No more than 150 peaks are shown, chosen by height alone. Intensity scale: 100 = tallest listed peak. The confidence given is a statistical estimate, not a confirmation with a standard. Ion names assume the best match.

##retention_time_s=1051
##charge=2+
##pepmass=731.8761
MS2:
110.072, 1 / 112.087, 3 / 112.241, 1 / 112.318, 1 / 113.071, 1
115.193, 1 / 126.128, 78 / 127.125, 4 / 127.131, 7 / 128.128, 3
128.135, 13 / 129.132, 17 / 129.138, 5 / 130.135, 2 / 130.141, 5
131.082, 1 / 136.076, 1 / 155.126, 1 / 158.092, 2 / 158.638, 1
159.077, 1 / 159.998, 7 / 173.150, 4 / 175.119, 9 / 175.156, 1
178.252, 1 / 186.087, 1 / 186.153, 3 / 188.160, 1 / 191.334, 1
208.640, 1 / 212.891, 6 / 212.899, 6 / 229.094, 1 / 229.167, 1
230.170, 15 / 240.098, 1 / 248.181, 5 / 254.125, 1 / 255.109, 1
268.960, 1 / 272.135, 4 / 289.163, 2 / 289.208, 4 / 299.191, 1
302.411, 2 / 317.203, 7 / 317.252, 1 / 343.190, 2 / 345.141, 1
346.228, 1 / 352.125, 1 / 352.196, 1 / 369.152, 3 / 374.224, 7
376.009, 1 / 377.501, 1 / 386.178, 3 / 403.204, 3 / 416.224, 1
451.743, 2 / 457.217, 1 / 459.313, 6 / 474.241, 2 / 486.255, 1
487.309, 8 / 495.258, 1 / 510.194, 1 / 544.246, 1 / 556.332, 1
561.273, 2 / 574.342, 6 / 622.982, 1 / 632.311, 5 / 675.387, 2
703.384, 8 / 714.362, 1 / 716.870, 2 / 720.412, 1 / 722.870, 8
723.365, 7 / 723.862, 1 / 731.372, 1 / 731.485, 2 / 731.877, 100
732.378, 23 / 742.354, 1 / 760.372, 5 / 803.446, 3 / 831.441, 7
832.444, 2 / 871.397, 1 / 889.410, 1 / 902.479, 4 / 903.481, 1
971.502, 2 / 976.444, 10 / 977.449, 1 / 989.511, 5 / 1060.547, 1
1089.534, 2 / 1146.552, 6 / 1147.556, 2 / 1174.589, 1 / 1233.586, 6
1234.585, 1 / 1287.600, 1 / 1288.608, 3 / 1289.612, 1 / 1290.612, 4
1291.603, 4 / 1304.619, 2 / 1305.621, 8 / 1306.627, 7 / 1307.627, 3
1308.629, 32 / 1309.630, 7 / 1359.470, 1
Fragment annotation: 175.119 y1 +R; 289.163 y2 +N; 403.204 y3 +N; 474.241 y4 +A; 561.273 y5 +S; 632.311 y6 +A; 760.372 y7 +Q; 889.410 y8 +E; 976.444 y9 +S; 1089.534 y10 +I; 1146.552 y11 +G; 317.203 b1 +(+229.16)-S; 374.224 b2 +G; 487.309 b3 +I; 574.342 b4 +S; 703.384 b5 +E; 831.441 b6 +Q; 902.479 b7 +A; 989.511 b8 +S; 1060.547 b9 +A; 1174.589 b10 +N; 158.092 y1-17; 272.135 y2-17; 386.178 y3-17; 457.217 y4-17; 544.246 y5-17; 742.354 y7-18; 871.397 y8-18; 556.332 b4-18; 971.502 b8-18; 289.208 a1; 346.228 a2; 459.313 a3; 675.387 a5; 803.446 a6; 722.870 prec-18(2+); 731.877 prec(2+); 131.082 int AS-28; 159.077 int AS; 186.087 int AN; 229.094 int NN; 345.141 int SEQ; 112.087 R-17 immonium; 230.170 intact tag; 126.128 tag reporter; 127.125 tag reporter; 127.131 tag reporter; 128.128 tag reporter; 128.135 tag reporter; 129.132 tag reporter; 129.138 tag reporter; 130.135 tag reporter; 130.141 tag reporter; 732.378 prec(2+) 13C; 832.444 b6 13C; 903.481 b7 13C; 977.449 y9 13C; 1147.556 y11 13C
Proposed peptide: (+229.16)-SGISEQASANNR
ID confidence: high
Close rivals: none close
Modified residues: a TMT 6/10/11-plex tag on the N-terminus
Formula: C55[13C]4H100N19[15N]O23
Mass error: +0.1 ppm
Share of listed intensity explained: 72%
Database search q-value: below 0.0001
Source protein: Carboxyl-terminal-processing protease (Synpcc7942_0712, Q31QC5)
Residues: 289-300
Protein's organism: Synechococcus elongatus

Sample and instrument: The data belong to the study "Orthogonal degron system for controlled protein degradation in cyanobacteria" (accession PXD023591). The material is from Synechococcus elongatus PCC 7942 = FACHB-805. The study installs and optimizes an orthogonal degron system for inducible, controlled protein degradation in the cyanobacterium Synechococcus elongatus PCC 7942. Proteome-wide effects were assessed by TMT-labelled quantitative proteomics comparing uninduced cultures with cultures induced for 2 h and 4 h, three replicates each, all multiplexed in one run. Recorded for this sample: strain: PCC 7942; method: TMT labelling, nanoLC-MS/MS Q Exactive HF-X, HCD DDA; mixed conditions: uninduced, 2 h induced, 4 h induced degron system (3 replicates each). The protein sample was treated with trypsin for digestion.